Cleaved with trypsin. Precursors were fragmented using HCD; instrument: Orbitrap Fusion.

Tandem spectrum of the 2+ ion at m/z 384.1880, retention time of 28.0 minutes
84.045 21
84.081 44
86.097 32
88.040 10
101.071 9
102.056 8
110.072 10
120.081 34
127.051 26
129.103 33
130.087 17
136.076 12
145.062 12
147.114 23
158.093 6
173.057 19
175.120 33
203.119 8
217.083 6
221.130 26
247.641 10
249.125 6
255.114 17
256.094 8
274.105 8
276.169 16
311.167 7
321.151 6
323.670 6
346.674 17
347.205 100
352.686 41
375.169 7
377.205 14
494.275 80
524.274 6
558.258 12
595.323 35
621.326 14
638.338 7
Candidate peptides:
- GDTFATR [near certain, 98%]
Elemental formula: C32H50N10O12 | Calculated monoisotopic mass: 766.3610 Da | Precursor mass error: +0.6 ppm | Bonds covered: 5 of 6 | Stretches of unproven order: G1-D2
Peak labels:
84.045 21 ?
84.081 44 ?
86.097 32 ?
88.040 10 imm. D
101.071 9 ?
102.056 8 ?
110.072 10 ?
120.081 34 imm. F
127.051 26 ?
129.103 33 ?
130.087 17 ?
136.076 12 ?
145.062 12 a2
147.114 23 ?
158.093 6 y1-NH3
173.057 19 b2
175.120 33 y1
203.119 8 ?
217.083 6 internal-DT
221.130 26 internal-TF-CO
247.641 10 y4^2+
249.125 6 internal-TF
255.114 17 ?
256.094 8 b3-H2O
274.105 8 b3
276.169 16 y2
311.167 7 ?
321.151 6 ?
323.670 6 ?
346.674 17 y6-H2O^2+
347.205 100 y3
352.686 41 ?
375.169 7 ?
377.205 14 ?
494.275 80 y4
524.274 6 ?
558.258 12 ?
595.323 35 y5
621.326 14 ?
638.338 7 ?